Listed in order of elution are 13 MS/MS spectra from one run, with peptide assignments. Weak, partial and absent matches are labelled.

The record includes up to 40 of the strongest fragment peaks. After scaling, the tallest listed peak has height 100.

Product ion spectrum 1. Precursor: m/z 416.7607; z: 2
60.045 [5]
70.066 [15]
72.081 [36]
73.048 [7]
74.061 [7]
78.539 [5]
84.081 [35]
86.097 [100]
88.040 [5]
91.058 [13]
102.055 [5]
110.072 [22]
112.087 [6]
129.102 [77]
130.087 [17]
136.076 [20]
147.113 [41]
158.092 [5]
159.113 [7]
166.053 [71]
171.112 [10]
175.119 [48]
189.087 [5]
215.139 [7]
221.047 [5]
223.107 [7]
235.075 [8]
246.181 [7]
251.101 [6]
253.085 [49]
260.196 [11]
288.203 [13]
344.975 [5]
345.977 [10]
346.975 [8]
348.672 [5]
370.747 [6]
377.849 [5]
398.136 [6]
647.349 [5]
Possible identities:
#1 LTKLTEK, probability 0.65
#2 TLLTEKK, probability 0.10
Another sequence also explains some of the peaks.
Matched peaks (top candidate): 147.113 y1, 215.139 b2, 129.102 y1-H2O, 130.087 y1-NH3, 74.061 immonium T, 84.081 immonium K-NH3, 86.097 immonium L/I, 102.055 immonium E

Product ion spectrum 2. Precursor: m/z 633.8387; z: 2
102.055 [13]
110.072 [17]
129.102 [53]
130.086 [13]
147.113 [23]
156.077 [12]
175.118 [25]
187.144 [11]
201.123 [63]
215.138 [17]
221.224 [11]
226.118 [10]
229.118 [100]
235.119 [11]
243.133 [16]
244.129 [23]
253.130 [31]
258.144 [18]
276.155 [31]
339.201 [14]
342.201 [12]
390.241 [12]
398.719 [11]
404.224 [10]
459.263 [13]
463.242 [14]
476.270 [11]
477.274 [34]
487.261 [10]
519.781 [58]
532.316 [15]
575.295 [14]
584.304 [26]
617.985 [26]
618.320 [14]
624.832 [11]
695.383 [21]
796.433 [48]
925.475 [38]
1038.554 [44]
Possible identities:
#1 VELETYKQTR, probability 0.99
PTMs: none; Matched intensity: 58%; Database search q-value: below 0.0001
Matched peaks: 175.118 y1, 404.224 y3, 532.316 y4, 695.383 y5, 796.433 y6, 398.719 y6++, 925.475 y7, 463.242 y7++, 1038.554 y8, 519.781 y8++, 584.304 y9++, 229.118 b2, 342.201 b3, 575.295 y9-H2O++, 201.123 a2, 624.832 p-H2O++, 215.138 int. EL-CO, 243.133 int. EL, 102.055 immonium E

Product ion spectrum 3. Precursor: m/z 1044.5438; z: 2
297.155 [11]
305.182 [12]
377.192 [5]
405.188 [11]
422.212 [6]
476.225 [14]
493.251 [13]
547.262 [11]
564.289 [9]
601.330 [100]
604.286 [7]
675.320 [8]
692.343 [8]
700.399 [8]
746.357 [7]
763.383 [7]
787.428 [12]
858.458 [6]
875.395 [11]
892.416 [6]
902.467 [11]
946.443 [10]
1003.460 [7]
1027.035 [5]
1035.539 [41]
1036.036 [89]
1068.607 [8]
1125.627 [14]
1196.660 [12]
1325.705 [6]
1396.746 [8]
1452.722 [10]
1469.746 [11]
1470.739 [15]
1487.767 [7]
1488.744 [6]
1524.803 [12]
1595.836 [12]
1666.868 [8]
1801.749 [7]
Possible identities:
#1 QGVHAAGAAEAGPLASVPAQSAK, probability 0.99
PTMs: none; Matched intensity: 94%; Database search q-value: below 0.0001
Matched peaks: 305.182 y3, 601.330 y6, 700.399 y7, 787.428 y8, 858.458 y9, 1068.607 y11, 1125.627 y12, 1196.660 y13, 1325.705 y14, 1396.746 y15, 1524.803 y17, 1595.836 y18, 1666.868 y19, 902.467 y20++, 422.212 b4, 493.251 b5, 564.289 b6, 692.343 b8, 763.383 b9, 892.416 b10, 1487.767 b17, 405.188 b4-NH3, 476.225 b5-NH3, 547.262 b6-NH3, 604.286 b7-NH3, 675.320 b8-NH3, 746.357 b9-NH3, 875.395 b10-NH3, 946.443 b11-NH3, 1003.460 b12-NH3, 1469.746 b17-H2O, 1470.739 b17-NH3, 1035.539 p-H2O++, 1036.036 p-NH3++, 297.155 int. PAQ

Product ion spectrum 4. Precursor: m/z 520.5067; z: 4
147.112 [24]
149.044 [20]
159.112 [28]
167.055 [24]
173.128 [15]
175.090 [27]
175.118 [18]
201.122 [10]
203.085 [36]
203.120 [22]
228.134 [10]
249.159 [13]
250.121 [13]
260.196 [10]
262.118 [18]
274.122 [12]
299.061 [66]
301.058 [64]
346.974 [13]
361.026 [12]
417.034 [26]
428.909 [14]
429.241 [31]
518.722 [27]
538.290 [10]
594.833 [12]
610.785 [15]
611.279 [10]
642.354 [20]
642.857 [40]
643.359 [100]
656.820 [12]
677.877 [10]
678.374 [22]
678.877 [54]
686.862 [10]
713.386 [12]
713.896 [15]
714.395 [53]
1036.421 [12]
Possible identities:
#1 KNLDSTTVAIHDEEIYCK, probability 0.60
Matched peaks: 147.112 y1, 250.121 y2, 518.722 y8++, 610.785 y10++

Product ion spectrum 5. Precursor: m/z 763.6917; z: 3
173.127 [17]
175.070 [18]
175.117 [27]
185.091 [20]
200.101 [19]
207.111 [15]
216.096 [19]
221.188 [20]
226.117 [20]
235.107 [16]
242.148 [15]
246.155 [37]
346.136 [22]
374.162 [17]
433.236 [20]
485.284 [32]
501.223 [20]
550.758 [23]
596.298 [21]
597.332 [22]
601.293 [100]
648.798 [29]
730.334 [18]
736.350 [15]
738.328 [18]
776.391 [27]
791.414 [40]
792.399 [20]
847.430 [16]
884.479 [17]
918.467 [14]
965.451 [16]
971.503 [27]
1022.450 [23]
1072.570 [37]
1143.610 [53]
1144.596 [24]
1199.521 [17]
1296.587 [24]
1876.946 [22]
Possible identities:
#1 SSAQLQTNYPSSDNSLYTNAK, probability 0.90
PTMs: none; Matched intensity: 17%; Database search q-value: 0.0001
Matched peaks: 433.236 y4, 596.298 y5, 1199.521 y11, 1296.587 y12, 648.798 y12++, 730.334 y13++, 175.070 b2, 374.162 b4

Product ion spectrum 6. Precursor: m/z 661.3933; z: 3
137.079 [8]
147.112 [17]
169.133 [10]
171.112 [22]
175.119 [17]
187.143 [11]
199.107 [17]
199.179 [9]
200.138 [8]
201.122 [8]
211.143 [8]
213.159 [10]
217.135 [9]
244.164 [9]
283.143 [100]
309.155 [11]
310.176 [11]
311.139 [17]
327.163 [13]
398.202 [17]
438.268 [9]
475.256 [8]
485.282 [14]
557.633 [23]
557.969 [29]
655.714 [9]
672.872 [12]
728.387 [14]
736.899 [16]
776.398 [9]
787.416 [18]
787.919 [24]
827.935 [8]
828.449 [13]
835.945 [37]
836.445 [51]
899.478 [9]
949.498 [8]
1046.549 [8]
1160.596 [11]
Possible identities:
#1 RGGGLRLPLLPPESPGPLR, probability 0.60
Matched peaks: 175.119 y1, 949.498 y9, 475.256 y9++, 655.714 p-NH3+++

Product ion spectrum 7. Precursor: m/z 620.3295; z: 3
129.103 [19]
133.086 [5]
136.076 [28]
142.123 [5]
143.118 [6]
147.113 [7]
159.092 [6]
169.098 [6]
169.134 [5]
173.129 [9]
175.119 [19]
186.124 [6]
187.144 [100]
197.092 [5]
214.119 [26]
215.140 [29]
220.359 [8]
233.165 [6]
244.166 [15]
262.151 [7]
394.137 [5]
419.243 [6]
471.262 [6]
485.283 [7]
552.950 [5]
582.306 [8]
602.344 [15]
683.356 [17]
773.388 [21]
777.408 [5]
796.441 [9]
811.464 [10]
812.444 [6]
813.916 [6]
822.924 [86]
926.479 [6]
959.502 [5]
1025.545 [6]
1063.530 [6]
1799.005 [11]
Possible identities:
#1 TIVSERDVYLTYMLR, probability 0.99
PTMs: none; Matched intensity: 61%; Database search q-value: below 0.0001
Matched peaks: 175.119 y1, 419.243 y3, 582.306 y4, 683.356 y5, 796.441 y6, 959.502 y7, 773.388 y12++, 822.924 y13++, 215.140 b2, 1063.530 b9, 813.916 y13-H2O++, 187.144 a2, 136.076 immonium Y

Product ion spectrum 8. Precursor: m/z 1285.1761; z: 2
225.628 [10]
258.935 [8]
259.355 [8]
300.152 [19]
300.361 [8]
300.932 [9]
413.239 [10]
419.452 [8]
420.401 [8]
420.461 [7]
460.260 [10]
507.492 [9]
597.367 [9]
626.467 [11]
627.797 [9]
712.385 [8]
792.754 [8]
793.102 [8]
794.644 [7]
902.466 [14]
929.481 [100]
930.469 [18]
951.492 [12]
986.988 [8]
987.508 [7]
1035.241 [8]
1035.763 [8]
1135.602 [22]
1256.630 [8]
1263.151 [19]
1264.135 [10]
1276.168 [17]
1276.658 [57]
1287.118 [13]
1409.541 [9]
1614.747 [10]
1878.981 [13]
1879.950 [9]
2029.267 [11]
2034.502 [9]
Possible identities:
#1 AVEILADIIQNSTLGEAEIERER, probability 0.90
PTMs: none; Matched intensity: 51%; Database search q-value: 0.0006
Matched peaks: 460.260 y3, 902.466 y7, 929.481 y16++, 986.988 y17++, 1135.602 y20++, 300.152 b3, 413.239 b4, 597.367 b6, 712.385 b7, 1614.747 y14-NH3, 1276.168 p-H2O++, 1276.658 p-NH3++

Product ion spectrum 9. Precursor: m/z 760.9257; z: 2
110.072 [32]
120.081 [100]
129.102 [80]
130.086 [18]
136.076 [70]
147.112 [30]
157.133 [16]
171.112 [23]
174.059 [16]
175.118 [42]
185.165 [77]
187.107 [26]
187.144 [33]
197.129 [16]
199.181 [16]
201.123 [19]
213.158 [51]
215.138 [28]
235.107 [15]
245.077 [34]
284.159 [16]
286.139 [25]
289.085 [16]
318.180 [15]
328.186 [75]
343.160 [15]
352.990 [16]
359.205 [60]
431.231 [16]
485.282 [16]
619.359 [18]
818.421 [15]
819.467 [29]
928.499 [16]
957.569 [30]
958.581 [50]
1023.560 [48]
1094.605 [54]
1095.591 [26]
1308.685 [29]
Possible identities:
#1 LVDVAGFSIFIPSR, probability 0.99
PTMs: none; Matched intensity: 51%; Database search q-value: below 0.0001
Matched peaks: 175.118 y1, 359.205 y3, 619.359 y5, 819.467 y7, 1023.560 y9, 1094.605 y10, 1308.685 y12, 213.158 b2, 328.186 b3, 185.165 a2, 171.112 int. VA, 201.123 int. SI, 235.107 int. FS, 286.139 int. DVA, 343.160 int. DVAG, 120.081 immonium F

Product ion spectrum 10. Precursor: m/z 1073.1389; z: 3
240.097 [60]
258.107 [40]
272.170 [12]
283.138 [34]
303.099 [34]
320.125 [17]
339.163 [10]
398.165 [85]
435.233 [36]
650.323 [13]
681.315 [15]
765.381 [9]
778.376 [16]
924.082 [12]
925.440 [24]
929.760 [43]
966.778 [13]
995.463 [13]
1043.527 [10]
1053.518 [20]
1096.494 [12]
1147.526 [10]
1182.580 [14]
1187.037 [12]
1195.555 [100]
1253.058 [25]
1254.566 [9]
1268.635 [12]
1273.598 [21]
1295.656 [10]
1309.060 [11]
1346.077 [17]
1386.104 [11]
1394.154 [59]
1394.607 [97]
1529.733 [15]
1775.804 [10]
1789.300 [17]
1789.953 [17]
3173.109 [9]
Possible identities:
#1 [Acetyl]-MEQPGQDPTSDDVMDSFLEKFQSQPYR, probability 0.99
PTMs: acetylation on the N-terminus; Matched intensity: 46%; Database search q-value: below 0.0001
Matched peaks: 435.233 y3, 650.323 y5, 778.376 y6, 925.440 y7, 1182.580 y9, 1295.656 y10, 1529.733 y12, 765.381 y12++, 1775.804 y14, 995.463 y16++, 1096.494 y18++, 1195.555 y20++, 1253.058 y21++, 303.099 b2, 1187.037 y20-NH3++, 283.138 int. QPG, 398.165 int. PGQD

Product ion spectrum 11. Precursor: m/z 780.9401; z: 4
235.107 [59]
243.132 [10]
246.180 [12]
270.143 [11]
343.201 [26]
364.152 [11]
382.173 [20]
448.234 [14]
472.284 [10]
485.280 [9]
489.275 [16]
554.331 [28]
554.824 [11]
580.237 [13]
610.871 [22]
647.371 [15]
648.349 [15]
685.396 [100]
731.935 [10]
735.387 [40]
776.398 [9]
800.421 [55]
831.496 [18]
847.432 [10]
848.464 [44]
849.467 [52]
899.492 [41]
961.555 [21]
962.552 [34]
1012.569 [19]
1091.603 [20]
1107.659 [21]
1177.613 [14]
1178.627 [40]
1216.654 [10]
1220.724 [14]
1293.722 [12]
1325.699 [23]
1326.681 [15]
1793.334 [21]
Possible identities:
#1 IGLVRPGTALELLEAQAATGFIVDPVSNLR, probability 0.90
PTMs: none; Matched intensity: 41%; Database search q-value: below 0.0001
Matched peaks: 489.275 y4, 685.396 y6, 343.201 y6++, 800.421 y7, 899.492 y8, 1012.569 y9, 1216.654 y11, 1107.659 b11, 554.331 b11++, 1220.724 b12, 610.871 b12++, 731.935 b14++, 831.496 b16++, 243.132 int. LE
Looks chimeric with: SFFSEIISSISDVK [z=2] - 235.107 b2, 246.180 y2, 382.173 b3, 648.349 y6, 735.387 y7, 848.464 y8, 961.555 y9

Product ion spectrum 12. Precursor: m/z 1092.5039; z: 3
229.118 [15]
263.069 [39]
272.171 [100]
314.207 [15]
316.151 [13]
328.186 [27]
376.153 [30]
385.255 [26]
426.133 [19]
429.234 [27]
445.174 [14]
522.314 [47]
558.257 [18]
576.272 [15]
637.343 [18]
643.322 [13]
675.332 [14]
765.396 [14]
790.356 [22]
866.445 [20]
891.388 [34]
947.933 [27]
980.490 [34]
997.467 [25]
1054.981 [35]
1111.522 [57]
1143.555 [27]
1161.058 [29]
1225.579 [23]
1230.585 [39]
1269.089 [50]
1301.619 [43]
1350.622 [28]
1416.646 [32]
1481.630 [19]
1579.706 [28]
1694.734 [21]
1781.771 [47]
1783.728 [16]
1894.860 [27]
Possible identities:
#1 SLIDM[Oxidation]YSEVLDVLSDYDASYNTQDHLPR, probability 0.99
PTMs: oxidation on M5; Matched intensity: 95%; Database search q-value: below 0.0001
Matched peaks: 272.171 y2, 385.255 y3, 522.314 y4, 637.343 y5, 765.396 y6, 866.445 y7, 980.490 y8, 1143.555 y9, 1230.585 y10, 1301.619 y11, 1416.646 y12, 1579.706 y13, 790.356 y13++, 1694.734 y14, 1781.771 y15, 891.388 y15++, 1894.860 y16, 947.933 y16++, 997.467 y17++, 1054.981 y18++, 1111.522 y19++, 1161.058 y20++, 1225.579 y21++, 1269.089 y22++, 1350.622 y23++, 314.207 b3, 429.234 b4, 576.272 b5, 558.257 b5-H2O, 675.332 b6-CH4SO, 229.118 int. ID, 263.069 int. DM[Oxidation], 316.151 int. SEV, 328.186 int. VLD, 376.153 int. IDM[Oxidation], 426.133 int. DM[Oxidation]Y

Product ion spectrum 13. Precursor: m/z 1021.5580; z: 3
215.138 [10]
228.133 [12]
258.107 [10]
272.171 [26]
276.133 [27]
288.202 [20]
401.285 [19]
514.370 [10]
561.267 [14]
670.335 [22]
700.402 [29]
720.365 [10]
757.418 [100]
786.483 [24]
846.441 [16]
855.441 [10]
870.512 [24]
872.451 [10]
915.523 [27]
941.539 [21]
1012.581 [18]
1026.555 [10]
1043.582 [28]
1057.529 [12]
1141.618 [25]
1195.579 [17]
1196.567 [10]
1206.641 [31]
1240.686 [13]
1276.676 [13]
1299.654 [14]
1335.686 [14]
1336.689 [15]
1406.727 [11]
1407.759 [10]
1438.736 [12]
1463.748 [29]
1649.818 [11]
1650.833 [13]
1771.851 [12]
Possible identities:
#1 LVEQVPDRAMEAVLTGLVEAALGPEVLSR, probability 0.90
PTMs: none; Matched intensity: 43%; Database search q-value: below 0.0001
Matched peaks: 700.402 y6, 757.418 y7, 870.512 y8, 941.539 y9, 1012.581 y10, 1141.618 y11, 1240.686 y12, 670.335 b12++, 1438.736 b13, 855.441 b16++, 846.441 b16-H2O++, 215.138 int. LT, 228.133 int. QV, 258.107 int. EQ
Looks chimeric with: FQLGDPTLNALEIWGAEYQESNALLLR [z=3] - 276.133 b2, 288.202 y2, 401.285 y3, 514.370 y4, 561.267 b5, 786.483 y7, 872.451 b8, 915.523 y8, 1043.582 y9, 1057.529 b10, 1206.641 y10, 1299.654 b12, 1335.686 y11, 1406.727 y12, 1463.748 y13, 1649.818 y14

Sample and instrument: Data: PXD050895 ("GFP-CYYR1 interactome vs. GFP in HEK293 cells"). Species: Homo sapiens. Sample conditions: strain: HEK293; material: cell lysate; extract: GFP-Trap affinity pull-down. Protease for the digest: trypsin. Fragmentation: HCD; instrument: Q Exactive HF-X.